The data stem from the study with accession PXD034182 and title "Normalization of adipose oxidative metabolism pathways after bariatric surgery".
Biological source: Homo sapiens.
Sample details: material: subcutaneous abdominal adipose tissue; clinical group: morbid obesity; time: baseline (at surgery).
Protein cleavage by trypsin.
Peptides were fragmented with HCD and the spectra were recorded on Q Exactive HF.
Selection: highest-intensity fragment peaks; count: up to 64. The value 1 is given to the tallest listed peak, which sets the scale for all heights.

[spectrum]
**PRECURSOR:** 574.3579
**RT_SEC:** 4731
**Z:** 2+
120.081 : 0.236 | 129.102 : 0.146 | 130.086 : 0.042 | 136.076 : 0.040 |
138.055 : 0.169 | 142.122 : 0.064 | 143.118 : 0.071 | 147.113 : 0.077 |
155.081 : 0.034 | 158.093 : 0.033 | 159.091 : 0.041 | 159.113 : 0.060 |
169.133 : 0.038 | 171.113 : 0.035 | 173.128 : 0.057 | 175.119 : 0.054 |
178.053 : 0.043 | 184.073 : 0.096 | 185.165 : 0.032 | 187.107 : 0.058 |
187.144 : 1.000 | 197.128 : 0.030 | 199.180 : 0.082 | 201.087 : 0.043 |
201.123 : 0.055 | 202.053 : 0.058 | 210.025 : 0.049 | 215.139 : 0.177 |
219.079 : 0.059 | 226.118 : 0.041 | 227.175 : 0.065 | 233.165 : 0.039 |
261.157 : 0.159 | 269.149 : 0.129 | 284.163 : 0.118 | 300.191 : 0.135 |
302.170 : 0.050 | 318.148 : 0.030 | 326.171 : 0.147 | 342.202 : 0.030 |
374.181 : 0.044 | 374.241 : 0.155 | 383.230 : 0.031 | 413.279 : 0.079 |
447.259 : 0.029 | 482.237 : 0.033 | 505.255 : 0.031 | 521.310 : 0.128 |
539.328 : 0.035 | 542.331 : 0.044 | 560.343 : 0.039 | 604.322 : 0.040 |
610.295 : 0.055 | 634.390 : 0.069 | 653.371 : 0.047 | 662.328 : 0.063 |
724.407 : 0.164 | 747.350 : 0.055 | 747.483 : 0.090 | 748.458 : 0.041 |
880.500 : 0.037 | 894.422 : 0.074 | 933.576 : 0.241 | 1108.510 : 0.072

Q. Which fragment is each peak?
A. 147.113 y1 +K, 261.157 y2 +N, 374.241 y3 +L, 521.310 y4 +F, 634.390 y5 +L, 747.483 y6 +I, 933.576 y8 +SV, 215.139 b2 +TI, 302.170 b3 +S, 129.102 y1-H2O, 130.086 y1-NH3, 197.128 b2-H2O, 284.163 b3-H2O, 383.230 b4-H2O, 187.144 a2, 159.113 SV-CO internal, 173.128 IS-CO internal, 187.107 SV internal, 199.180 IL-CO internal, 201.123 IS internal, 227.175 IL internal, 300.191 ISV internal, 413.279 ISVI internal, 120.081 imm F

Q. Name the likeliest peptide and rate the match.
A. TISVILFLNK - very high

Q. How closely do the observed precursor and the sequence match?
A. By calculation the m/z is 574.3579, which means an error of 0.0 ppm.

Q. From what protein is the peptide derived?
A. Guanine nucleotide-binding protein G(s) subunit alpha isoforms short (GNAS, P63092), residues 284 to 293.

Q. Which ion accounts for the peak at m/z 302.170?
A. m/z 302.170 is labelled b3, which refers to the first 3 residues (TIS), charge 1+.

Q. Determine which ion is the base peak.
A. m/z 187.144 is assigned as a2, that is, the first 2 residues (TI), charge 1+, minus CO.